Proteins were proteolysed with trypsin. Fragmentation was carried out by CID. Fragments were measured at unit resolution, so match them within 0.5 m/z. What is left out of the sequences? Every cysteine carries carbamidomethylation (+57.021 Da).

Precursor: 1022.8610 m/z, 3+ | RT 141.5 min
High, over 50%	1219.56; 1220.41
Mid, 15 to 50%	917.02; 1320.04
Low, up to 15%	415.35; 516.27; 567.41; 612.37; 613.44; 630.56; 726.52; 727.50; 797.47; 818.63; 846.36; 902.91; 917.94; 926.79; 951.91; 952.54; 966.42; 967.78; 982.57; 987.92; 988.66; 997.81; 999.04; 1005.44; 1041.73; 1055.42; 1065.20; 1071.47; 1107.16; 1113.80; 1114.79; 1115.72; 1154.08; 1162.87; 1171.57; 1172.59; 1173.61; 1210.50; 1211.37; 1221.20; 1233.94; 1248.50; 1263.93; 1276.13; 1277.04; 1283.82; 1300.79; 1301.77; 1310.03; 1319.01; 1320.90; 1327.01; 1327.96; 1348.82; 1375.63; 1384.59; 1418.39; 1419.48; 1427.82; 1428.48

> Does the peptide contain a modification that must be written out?
No reportable modification.

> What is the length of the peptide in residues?
Residue count: 28.

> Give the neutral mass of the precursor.
It comes to 3065.561 Da, via (m/z − 1.00728) × 3.

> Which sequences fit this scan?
{"TLSQSLPDYMVPAHLIQMDSLPLTPNGK": "99%"}

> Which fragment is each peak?
y4 415.35, y5 516.27, b6 630.56, y7 726.52, b9 1005.44, y10 1041.73, y11 1172.59, y11 isotope 1173.61, y22++ or b22++ 1219.56, y23++ or b23++ 1276.13, y12 1300.79

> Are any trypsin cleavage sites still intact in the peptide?
No site was missed.